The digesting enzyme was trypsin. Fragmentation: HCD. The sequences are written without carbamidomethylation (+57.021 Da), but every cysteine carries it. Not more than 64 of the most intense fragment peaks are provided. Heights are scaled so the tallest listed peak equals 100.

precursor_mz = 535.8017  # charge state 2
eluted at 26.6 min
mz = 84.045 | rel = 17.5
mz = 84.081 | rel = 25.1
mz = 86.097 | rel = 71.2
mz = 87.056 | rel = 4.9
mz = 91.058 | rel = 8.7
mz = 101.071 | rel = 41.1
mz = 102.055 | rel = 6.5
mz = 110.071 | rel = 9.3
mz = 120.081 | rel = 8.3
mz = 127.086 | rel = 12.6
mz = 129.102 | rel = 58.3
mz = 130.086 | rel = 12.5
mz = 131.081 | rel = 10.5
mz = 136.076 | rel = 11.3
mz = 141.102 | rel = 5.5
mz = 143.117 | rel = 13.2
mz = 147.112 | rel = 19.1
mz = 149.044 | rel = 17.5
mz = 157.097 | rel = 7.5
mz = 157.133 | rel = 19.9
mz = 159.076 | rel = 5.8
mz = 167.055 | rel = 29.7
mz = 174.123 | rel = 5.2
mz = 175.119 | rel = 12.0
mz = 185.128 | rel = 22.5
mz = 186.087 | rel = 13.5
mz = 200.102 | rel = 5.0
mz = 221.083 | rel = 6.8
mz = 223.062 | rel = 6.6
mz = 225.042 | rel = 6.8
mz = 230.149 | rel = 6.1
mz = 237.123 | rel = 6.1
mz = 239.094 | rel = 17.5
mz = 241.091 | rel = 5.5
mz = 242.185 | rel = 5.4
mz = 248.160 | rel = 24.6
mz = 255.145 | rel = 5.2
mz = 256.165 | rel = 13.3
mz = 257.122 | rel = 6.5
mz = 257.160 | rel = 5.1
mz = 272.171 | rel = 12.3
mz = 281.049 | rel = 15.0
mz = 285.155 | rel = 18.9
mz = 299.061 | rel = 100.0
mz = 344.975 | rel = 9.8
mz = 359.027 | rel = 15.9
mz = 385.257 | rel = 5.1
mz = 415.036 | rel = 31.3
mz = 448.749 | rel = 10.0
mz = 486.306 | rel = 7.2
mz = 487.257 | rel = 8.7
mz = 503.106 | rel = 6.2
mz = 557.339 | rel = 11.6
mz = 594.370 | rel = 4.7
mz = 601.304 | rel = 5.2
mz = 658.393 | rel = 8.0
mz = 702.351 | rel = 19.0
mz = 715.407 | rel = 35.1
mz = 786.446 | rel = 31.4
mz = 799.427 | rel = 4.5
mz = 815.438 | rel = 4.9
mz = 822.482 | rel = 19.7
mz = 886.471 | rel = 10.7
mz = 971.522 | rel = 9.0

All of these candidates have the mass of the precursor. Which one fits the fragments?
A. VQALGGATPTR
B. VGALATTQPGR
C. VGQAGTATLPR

Answer: C

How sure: 0.99
Peak assignments: y1 at 175.119 | y2 at 272.171 | y3 at 385.257 | y4 at 486.306 | y5 at 557.339 | y6 at 658.393 | y7 at 715.407 | y8 at 786.446 | y10 at 971.522 | b2 at 157.097 | b3 at 285.155 | b9 at 799.427 | y2-17 at 255.145 | y9-18^2 at 448.749 | a2 at 129.102 | a3 at 257.160 | internal GQA at 257.122 | immonium Q-17 at 84.045 | immonium L/I at 86.097 | immonium Q at 101.071